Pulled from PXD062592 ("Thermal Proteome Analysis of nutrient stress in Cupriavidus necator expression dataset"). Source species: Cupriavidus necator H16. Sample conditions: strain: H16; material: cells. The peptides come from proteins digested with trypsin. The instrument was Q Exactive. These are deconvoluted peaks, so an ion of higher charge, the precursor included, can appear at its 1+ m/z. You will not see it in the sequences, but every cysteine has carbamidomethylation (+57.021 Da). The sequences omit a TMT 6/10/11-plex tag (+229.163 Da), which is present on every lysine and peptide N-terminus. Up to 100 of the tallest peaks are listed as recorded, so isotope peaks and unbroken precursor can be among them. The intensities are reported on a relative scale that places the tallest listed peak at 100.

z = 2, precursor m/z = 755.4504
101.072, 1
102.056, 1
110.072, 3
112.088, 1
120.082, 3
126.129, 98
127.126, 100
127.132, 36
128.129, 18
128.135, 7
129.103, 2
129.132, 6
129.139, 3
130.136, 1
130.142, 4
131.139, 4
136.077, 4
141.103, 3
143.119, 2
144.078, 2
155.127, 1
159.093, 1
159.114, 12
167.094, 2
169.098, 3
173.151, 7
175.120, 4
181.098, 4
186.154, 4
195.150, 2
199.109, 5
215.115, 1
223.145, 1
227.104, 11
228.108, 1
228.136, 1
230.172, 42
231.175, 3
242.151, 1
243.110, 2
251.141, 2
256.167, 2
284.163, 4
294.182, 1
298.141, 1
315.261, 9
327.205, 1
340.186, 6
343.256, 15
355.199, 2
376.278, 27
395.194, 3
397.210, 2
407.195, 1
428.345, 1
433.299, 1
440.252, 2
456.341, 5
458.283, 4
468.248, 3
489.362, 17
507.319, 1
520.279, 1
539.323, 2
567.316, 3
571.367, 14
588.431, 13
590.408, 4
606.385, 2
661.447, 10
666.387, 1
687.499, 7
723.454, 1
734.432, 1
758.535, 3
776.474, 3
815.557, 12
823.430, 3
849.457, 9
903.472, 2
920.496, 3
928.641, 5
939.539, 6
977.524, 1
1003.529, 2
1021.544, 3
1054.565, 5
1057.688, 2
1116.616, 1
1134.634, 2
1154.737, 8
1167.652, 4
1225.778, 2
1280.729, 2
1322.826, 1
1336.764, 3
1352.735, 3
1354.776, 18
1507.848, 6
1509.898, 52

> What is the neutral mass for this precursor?
Evaluating 2 × (m/z − 1.00728) gives 1508.886 Da.

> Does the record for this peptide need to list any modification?
No, none to report.

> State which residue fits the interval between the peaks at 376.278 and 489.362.
Gap 113.084: leucine or isoleucine (L/I), residue mass 113.084.

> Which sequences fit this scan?
  LIDYDATLK (prob. 0.99)

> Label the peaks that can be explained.
127.126 (reporter), 126.129 (reporter), 1509.898 (p+), 230.172 (tag ion), 127.132 (reporter), 376.278 (y1+), 128.129 (reporter), 489.362 (y2+), 343.256 (b1+), 571.367 (b3+), 661.447 (y4+), 849.457 (b5+), 315.261 (a1+), 128.135 (reporter), 939.539 (y6+), 129.132 (reporter), 456.341 (b2+), 1054.565 (y7+), 1167.652 (y8+), 136.077 (imm. Y), 130.142 (reporter), 590.408 (y3+), 131.139 (reporter), 920.496 (b6+), 231.175 (tag ion M+1), 776.474 (y5+), 1021.544 (b7+), 129.139 (reporter), 1134.634 (b8+), 1003.529 (b7-H2O+), 428.345 (a2+), 734.432 (b4+), 130.136 (reporter), 1116.616 (b8-H2O+)